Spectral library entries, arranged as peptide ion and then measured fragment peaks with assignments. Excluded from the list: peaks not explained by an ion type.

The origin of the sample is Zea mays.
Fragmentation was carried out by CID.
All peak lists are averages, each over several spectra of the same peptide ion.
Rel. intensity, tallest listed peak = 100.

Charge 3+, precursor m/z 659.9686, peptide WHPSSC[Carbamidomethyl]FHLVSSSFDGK
296.143|5.2% <a2>
324.140|37.7% <b2>
432.146|4.4% <int PSSC[Carbamidomethyl]>
576.751|3.9% <b9^2+>
597.929|10.9% <y16^3+>
626.279|3.8% <b10^2+>
640.283|3.8% <y6>
654.281|9.5% <p-17^3+>
727.314|14.5% <y7>
735.831|3.6% <y13^2+>
779.343|4.6% <y14^2+>
818.866|4.5% <y15-18^2+>
826.386|17.1% <y8>
827.868|100.0% <y15^2+>
887.875|5.9% <b15^2+>
939.467|7.8% <y9>
Conf.: 0.99